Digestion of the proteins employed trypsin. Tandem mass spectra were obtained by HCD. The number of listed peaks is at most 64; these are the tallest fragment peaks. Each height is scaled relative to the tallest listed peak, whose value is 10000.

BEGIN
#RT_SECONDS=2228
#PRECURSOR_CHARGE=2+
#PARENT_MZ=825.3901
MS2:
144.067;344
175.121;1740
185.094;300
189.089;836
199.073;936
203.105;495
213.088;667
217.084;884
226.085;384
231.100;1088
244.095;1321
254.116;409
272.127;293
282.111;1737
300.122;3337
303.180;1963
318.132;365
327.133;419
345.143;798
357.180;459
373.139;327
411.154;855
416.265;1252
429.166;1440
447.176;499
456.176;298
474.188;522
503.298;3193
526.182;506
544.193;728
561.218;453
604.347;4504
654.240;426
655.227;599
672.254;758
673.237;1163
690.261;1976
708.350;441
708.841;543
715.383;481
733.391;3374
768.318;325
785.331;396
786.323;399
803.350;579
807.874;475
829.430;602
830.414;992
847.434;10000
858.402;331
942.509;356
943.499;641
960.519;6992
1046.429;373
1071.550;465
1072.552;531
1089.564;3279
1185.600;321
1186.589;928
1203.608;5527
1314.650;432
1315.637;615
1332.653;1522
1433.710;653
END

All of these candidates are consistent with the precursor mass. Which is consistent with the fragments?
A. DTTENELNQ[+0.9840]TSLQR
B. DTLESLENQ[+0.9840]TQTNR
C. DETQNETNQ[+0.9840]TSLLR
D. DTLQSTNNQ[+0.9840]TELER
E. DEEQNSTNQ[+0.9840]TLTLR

A. Counting the matched b and y ions gives 19 for A, 3 for B, 2 for C, 3 for D and 1 for E.

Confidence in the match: firm, 99%
Peak assignments: {"175.121": "y(1)", "185.094": "int TT-H2O", "189.089": "a(2)", "199.073": "b(2)-H2O", "203.105": "int TT", "213.088": "int TE-H2O", "217.084": "b(2)", "226.085": "int EN-H2O", "231.100": "int TE", "244.095": "int EN", "300.122": "b(3)-H2O", "303.180": "y(2)", "318.132": "b(3)", "327.133": "int TEN-H2O", "345.143": "int TEN", "357.180": "int NEL", "373.139": "int ENE", "416.265": "y(3)", "429.166": "b(4)-H2O", "447.176": "b(4)", "474.188": "int TENE", "503.298": "y(4)", "544.193": "b(5)-NH3", "561.218": "b(5)", "604.347": "y(5)", "672.254": "b(6)-H2O", "673.237": "b(6)-NH3", "690.261": "b(6)", "708.350": "y(12)-H2O++", "708.841": "y(12)-NH3++", "715.383": "y(6)-H2O", "733.391": "y(6)", "785.331": "b(7)-H2O", "786.323": "b(7)-NH3", "803.350": "b(7)", "829.430": "y(7)-H2O", "830.414": "y(7)-NH3", "847.434": "y(7)", "942.509": "y(8)-H2O", "943.499": "y(8)-NH3", "960.519": "y(8)", "1046.429": "b(9)", "1071.550": "y(9)-H2O", "1072.552": "y(9)-H2O iso1", "1089.564": "y(9)", "1185.600": "y(10)-H2O", "1186.589": "y(10)-NH3", "1203.608": "y(10)", "1314.650": "y(11)-H2O", "1332.653": "y(11)", "1433.710": "y(12)"}